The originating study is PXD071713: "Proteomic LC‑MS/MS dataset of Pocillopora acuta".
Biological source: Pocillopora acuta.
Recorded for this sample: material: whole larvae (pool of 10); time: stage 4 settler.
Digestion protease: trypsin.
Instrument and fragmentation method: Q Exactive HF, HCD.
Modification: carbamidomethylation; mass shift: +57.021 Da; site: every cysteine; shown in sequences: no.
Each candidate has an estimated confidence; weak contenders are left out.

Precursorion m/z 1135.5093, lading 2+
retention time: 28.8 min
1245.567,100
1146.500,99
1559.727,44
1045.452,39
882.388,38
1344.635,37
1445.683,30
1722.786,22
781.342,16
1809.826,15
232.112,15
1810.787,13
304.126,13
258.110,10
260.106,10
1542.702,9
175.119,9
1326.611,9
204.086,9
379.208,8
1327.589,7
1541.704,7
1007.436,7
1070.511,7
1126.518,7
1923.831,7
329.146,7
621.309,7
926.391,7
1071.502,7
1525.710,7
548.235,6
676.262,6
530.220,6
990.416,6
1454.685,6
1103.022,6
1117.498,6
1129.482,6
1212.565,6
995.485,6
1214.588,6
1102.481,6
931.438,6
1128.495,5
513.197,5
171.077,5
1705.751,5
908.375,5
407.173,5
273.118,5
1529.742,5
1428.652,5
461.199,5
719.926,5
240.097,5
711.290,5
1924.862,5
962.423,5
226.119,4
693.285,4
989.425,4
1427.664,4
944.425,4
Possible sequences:
1. STSANSYNTVVTYTCNQGFR [0.99]
PTMs: only the fixed ones
Molecular formula: C95H144N28O35S
Monoisotopic mass: 2269.0070 Da
Mass error: -1.3 ppm
Order not shown by the fragments: S1-N5, N16-Q17, G18-F19
Explained peaks:
- 1245.567: y10+
- 1146.500: y9+
- 1559.727: y13+
- 1045.452: y8+
- 882.388: y7+
- 1344.635: y11+
- 1445.683: y12+
- 1722.786: y14+
- 781.342: y6+
- 1809.826: y15+
- 258.110: b3-H2O+
- 1542.702: y13-NH3+
- 175.119: y1+
- 379.208: y3+
- 1541.704: y13-H2O+
- 1007.436: b10-H2O+
- 329.146: b4-H2O+
- 621.309: y5+
- 926.391: b9+
- 548.235: b6+
- 530.220: b6-H2O+
- 1129.482: y9-NH3+
- 1128.495: y9-H2O+
- 171.077: b2-H2O+
- 1705.751: y14-NH3+
- 908.375: b9-H2O+
- 273.118: internal SAN
- 1428.652: y12-NH3+
- 461.199: b5+
- 711.290: b7+
- 693.285: b7-H2O+
- 1427.664: y12-H2O+